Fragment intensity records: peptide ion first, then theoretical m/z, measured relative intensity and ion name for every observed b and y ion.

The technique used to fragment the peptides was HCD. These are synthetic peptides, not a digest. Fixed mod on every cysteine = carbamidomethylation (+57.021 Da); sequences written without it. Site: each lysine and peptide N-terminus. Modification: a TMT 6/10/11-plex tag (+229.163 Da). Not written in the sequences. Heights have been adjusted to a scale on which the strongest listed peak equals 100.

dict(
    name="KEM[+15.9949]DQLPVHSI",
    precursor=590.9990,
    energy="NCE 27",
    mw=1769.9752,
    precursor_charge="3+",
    peaks=[
    (110.071,39,"immonium H"),
    (219.134,11,"y2"),
    (356.193,22,"y3"),
    (489.770,17,"b4++"),
    (553.799,11,"b5++"),
    (610.341,44,"b6++"),
    (658.868,11,"b7++"),
    (708.402,100,"b8++"),
    (776.932,6,"b9++")
]
)

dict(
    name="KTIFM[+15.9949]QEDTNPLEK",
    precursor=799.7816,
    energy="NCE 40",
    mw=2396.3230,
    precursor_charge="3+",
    peaks=[
    (294.218,6,"b1++"),
    (344.742,23,"b2++"),
    (358.231,10,"y4++"),
    (376.276,56,"y1"),
    (401.284,37,"b3++"),
    (474.818,44,"b4++"),
    (505.318,62,"y2"),
    (548.335,9,"b5++"),
    (587.428,17,"b1"),
    (612.365,7,"b6++"),
    (618.402,31,"y3"),
    (676.886,4,"b7++"),
    (688.476,16,"b2"),
    (715.455,100,"y4"),
    (734.400,11,"b8++"),
    (784.923,2,"b9++"),
    (801.560,15,"b3"),
    (829.498,15,"y5"),
    (841.945,3,"b10++"),
    (930.546,11,"y6"),
    (948.628,17,"b4"),
    (1045.573,8,"y7"),
    (1095.664,2,"b5"),
    (1174.615,4,"y8"),
    (1302.674,2,"y9")
]
)

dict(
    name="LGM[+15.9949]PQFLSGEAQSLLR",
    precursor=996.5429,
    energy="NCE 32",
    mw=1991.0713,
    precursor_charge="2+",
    peaks=[
    (175.119,38,"y1"),
    (288.203,4,"y2"),
    (343.254,62,"b1"),
    (400.276,42,"b2"),
    (401.287,8,"y3"),
    (488.319,8,"y4"),
    (547.311,67,"b3"),
    (616.378,4,"y5"),
    (687.415,42,"y6"),
    (723.391,4,"y13++"),
    (772.422,12,"b5"),
    (873.479,21,"y8"),
    (919.491,12,"b6"),
    (960.511,38,"y9"),
    (1032.575,12,"b7"),
    (1073.595,25,"y10"),
    (1220.663,21,"y11"),
    (1305.671,8,"b10"),
    (1348.722,8,"y12"),
    (1376.708,4,"b11"),
    (1445.775,100,"y13"),
    (1649.832,8,"y15")
]
)

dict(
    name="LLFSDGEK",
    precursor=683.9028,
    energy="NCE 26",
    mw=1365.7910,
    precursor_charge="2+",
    peaks=[
    (343.254,53,"b1"),
    (376.276,23,"y1"),
    (456.338,45,"b2"),
    (505.318,3,"y2"),
    (562.340,100,"y3"),
    (603.407,25,"b3"),
    (677.367,11,"y4"),
    (690.439,10,"b4"),
    (764.399,32,"y5"),
    (805.466,80,"b5"),
    (862.487,3,"b6"),
    (911.467,45,"y6"),
    (991.530,14,"b7"),
    (1024.551,44,"y7")
]
)

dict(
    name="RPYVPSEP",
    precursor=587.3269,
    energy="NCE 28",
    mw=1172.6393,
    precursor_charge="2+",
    peaks=[
    (116.071,22,"y1"),
    (245.113,1,"y2"),
    (373.232,5,"b4++"),
    (386.271,4,"b1"),
    (421.758,6,"b5++"),
    (429.198,14,"y4"),
    (465.274,7,"b6++"),
    (529.795,100,"b7++"),
    (646.387,1,"b3"),
    (745.456,13,"b4"),
    (929.541,4,"b6"),
    (1058.583,14,"b7")
]
)